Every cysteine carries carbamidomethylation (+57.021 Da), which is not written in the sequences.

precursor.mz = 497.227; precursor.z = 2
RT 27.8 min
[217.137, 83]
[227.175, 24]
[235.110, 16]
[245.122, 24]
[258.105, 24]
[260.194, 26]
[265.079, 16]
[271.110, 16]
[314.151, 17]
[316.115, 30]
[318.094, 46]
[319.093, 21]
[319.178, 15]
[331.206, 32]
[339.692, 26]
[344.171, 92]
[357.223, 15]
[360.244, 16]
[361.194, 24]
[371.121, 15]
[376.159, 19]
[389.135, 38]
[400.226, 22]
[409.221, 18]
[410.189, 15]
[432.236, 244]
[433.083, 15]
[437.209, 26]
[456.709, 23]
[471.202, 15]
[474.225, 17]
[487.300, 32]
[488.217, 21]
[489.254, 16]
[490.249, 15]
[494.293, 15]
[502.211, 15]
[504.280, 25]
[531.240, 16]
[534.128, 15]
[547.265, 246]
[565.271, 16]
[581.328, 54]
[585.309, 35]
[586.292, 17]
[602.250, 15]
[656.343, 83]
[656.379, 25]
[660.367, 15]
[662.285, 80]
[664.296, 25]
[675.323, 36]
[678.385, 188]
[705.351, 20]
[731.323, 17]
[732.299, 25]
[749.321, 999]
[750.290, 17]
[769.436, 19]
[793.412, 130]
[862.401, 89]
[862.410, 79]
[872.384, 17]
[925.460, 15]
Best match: MISDDAWR
Estimated probability: 0.99
Could also be: none close
Mods: none
Monoisotopic mass: 992.4386 Da
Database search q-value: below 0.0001
Source protein: Glycosyltransferase (CCNA_01068, A0A0H3C787)
Taxon: Caulobacter vibrioides
Neutral mass: 992.439 Da
Order not fixed by the main ion series: W7-R8
Annotation: 217.137 is a2, 314.151 is b3-H2O, 318.094 is SDD internal, 344.171 is y2-NH3, 361.194 is y2, 432.236 is y3, 488.217 is precursor-H2O^2, 547.265 is y4, 662.285 is y5, 731.323 is y6-H2O, 732.299 is y6-NH3, 749.321 is y6, 862.410 is y7

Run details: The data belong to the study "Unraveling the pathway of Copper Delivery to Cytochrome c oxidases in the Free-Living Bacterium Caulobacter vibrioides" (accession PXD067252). The sample comes from Caulobacter vibrioides NA1000. Experimental condition: strain: NA1000; material: whole cells. Proteins were proteolysed with trypsin. Which instrument? timsTOF Pro.